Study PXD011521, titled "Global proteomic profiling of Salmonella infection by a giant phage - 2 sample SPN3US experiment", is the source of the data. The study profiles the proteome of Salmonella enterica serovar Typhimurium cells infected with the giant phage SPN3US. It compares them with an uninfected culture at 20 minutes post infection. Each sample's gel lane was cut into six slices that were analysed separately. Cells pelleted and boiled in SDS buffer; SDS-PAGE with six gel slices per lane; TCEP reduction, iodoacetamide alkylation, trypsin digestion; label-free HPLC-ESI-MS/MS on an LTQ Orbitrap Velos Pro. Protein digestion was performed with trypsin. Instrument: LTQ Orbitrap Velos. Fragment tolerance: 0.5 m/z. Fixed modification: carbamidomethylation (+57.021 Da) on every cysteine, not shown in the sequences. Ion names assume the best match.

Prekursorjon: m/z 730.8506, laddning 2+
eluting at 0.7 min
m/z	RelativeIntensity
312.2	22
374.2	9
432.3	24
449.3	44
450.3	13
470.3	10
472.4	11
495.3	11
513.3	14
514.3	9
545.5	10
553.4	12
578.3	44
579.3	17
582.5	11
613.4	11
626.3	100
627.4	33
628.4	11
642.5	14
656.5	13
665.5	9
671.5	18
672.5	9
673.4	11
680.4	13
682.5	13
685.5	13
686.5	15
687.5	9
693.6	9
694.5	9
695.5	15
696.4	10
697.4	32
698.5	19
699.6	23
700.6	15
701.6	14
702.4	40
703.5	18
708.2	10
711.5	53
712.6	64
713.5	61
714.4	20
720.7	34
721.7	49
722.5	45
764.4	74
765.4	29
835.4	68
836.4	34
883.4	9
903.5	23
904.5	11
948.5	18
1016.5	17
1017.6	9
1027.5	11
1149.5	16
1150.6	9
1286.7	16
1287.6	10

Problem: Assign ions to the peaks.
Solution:
y2 312.2
y3 449.3
y4 578.3
y5 764.4
y6 835.4
y7 948.5
y9++ 582.5
b5 513.3
b6 626.3
b7 697.4
b8 883.4
b10 1149.5
b11 1286.7
y3-NH3 432.3
b5-H2O 495.3
b7-NH3 680.4
precursor-H2O++ 721.7
y3 iso1 450.3
y4 iso1 579.3
b6 iso1 627.4
b7 iso1 698.5
y5 iso1 765.4
y6 iso1 836.4
b10 iso1 1150.6
b11 iso1 1287.6

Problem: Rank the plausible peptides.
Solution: [-17.0265]-QVSTNLAWEHHR 99%

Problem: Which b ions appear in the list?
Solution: b5, b6, b7, b8, b10 and b11.

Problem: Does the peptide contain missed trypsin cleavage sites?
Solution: Missed cleavages: none.

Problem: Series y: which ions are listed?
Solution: y2, y3, y4, y5, y6, y7 and y9.